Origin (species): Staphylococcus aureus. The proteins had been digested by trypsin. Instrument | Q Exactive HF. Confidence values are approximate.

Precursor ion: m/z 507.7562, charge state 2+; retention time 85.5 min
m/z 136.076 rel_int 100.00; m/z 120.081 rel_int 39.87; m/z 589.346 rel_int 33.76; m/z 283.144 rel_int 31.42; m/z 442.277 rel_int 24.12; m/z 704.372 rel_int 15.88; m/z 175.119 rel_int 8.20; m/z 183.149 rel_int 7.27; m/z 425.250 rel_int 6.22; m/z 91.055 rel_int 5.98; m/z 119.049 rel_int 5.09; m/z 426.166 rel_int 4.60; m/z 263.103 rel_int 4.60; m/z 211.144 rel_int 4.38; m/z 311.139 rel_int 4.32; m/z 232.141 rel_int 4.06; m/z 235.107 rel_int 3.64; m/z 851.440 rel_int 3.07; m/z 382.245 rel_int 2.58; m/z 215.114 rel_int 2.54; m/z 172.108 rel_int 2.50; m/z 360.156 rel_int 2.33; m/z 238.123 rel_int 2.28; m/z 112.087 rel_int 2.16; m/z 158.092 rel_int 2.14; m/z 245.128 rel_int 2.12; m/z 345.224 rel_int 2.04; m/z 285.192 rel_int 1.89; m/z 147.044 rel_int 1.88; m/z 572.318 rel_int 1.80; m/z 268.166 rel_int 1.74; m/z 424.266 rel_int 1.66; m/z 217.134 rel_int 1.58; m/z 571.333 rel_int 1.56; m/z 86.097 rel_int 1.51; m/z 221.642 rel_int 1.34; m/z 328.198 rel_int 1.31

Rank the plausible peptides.
FYDMLLGR (secure)

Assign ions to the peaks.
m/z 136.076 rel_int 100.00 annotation immonium Y; m/z 120.081 rel_int 39.87 annotation immonium F; m/z 589.346 rel_int 33.76 annotation y5; m/z 283.144 rel_int 31.42 annotation a2; m/z 442.277 rel_int 24.12 annotation n/a; m/z 704.372 rel_int 15.88 annotation y6; m/z 175.119 rel_int 8.20 annotation y1; m/z 183.149 rel_int 7.27 annotation n/a; m/z 425.250 rel_int 6.22 annotation n/a; m/z 91.055 rel_int 5.98 annotation n/a; m/z 119.049 rel_int 5.09 annotation n/a; m/z 426.166 rel_int 4.60 annotation b3; m/z 263.103 rel_int 4.60 annotation n/a; m/z 211.144 rel_int 4.38 annotation n/a; m/z 311.139 rel_int 4.32 annotation b2; m/z 232.141 rel_int 4.06 annotation y2; m/z 235.107 rel_int 3.64 annotation n/a; m/z 851.440 rel_int 3.07 annotation n/a; m/z 382.245 rel_int 2.58 annotation n/a; m/z 215.114 rel_int 2.54 annotation y2-NH3; m/z 172.108 rel_int 2.50 annotation n/a; m/z 360.156 rel_int 2.33 annotation internal DML; m/z 238.123 rel_int 2.28 annotation n/a; m/z 112.087 rel_int 2.16 annotation immonium R-NH3; m/z 158.092 rel_int 2.14 annotation y1-NH3; m/z 245.128 rel_int 2.12 annotation n/a; m/z 345.224 rel_int 2.04 annotation y3; m/z 285.192 rel_int 1.89 annotation n/a; m/z 147.044 rel_int 1.88 annotation n/a; m/z 572.318 rel_int 1.80 annotation y5-NH3; m/z 268.166 rel_int 1.74 annotation n/a; m/z 424.266 rel_int 1.66 annotation n/a; m/z 217.134 rel_int 1.58 annotation n/a; m/z 571.333 rel_int 1.56 annotation n/a; m/z 86.097 rel_int 1.51 annotation immonium L/I; m/z 221.642 rel_int 1.34 annotation n/a; m/z 328.198 rel_int 1.31 annotation y3-NH3